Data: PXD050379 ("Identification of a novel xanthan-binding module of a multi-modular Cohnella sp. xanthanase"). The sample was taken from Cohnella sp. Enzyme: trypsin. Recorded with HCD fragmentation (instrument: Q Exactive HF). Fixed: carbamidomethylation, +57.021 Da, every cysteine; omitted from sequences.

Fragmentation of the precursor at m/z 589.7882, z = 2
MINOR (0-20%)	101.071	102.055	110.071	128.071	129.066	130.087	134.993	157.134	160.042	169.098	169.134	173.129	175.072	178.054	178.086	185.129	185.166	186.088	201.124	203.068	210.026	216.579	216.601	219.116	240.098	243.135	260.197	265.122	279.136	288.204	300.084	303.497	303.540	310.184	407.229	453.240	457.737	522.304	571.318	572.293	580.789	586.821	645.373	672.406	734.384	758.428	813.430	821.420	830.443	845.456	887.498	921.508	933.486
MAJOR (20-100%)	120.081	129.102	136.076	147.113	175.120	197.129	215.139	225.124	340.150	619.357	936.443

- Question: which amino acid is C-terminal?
  R, that is, arginine.

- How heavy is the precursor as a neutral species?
  Mass (neutral) 1177.562 Da, computed as (m/z − 1.00728) × 2.

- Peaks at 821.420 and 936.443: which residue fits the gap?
  The separation is 115.023, consistent with aspartate (D) at residue mass 115.027.

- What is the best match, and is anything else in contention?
    ELDSDPSFIR | near certain, 99%

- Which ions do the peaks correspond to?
  102.06 is a1; 120.08 is imm. F; 175.07 is internal-DS-CO; 175.12 is y1; 203.07 is internal-DS; 215.14 is a2; 225.12 is b2-H2O; 243.14 is b2; 288.20 is y2; 310.18 is y5++; 340.15 is b3-H2O; 522.30 is y4; 580.79 is precursor-H2O++; 619.36 is y5; 734.38 is y6; 821.42 is y7; 936.44 is y8

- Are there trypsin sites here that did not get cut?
  There are none.

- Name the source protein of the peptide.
  SpoVR family protein (KB449_07050, A0ABT6TD19, Cohnella hashimotonis), residues 339 to 348.